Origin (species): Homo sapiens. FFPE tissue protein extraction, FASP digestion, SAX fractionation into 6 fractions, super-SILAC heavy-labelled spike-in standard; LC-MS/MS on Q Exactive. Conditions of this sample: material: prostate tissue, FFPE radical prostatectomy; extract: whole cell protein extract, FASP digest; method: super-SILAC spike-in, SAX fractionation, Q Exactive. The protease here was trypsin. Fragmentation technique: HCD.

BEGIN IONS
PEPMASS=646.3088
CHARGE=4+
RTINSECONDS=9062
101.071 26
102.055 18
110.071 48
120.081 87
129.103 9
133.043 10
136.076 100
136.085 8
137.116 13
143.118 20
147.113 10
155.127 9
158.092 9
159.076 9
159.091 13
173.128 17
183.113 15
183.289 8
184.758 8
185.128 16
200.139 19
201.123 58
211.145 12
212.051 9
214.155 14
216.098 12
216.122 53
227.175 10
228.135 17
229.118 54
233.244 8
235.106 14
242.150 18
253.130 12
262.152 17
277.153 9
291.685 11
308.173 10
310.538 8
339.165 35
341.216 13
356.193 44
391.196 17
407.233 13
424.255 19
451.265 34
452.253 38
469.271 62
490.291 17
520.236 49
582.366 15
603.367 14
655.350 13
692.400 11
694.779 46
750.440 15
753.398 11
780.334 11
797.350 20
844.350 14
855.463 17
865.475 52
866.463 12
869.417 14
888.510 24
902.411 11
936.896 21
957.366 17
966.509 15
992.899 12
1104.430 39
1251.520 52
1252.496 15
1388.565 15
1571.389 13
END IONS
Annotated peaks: y(2) +SR = 262.152, y(3) +E = 391.196, y(4) +E = 520.236, y(6) +NY = 797.350, y(7) +C(cam) = 957.366, y(8) +F = 1104.430, y(9) +F = 1251.520, y(10) +H = 1388.565, y(10)²⁺ = 694.779, y(13)²⁺ +EAV = 844.350, y(15)²⁺ +NA = 936.896, b(2) +QL = 242.150, b(3) +N = 356.193, b(4) +I = 469.271, b(5) +I = 582.366, y(1)-NH3 = 158.092, b(3)-NH3 = 339.165, b(4)-H2O = 451.265, b(4)-NH3 = 452.253, b(6)-H2O = 692.400, a(1) = 101.071, a(2) = 214.155, internal LN-CO = 200.139, internal II = 227.175, internal LN = 228.135, internal AVH = 308.173, internal LNI = 341.216, imm. E = 102.055, imm. H = 110.071, imm. F = 120.081, imm. C(cam) = 133.043, imm. Y = 136.076
Call: QLNIIQNAEAVHFFC(cam)NYEESR
Estimated probability: 0.99
Alternatives: nothing close
Modifications: carbamidomethylation on C15
Explained intensity: 57%
Source protein: 4-aminobutyrate aminotransferase, mitochondrial (ABAT, P80404)
Order not shown by the fragments: Q1-L2, N7-A8, E9-V11, N16-Y17, S20-R21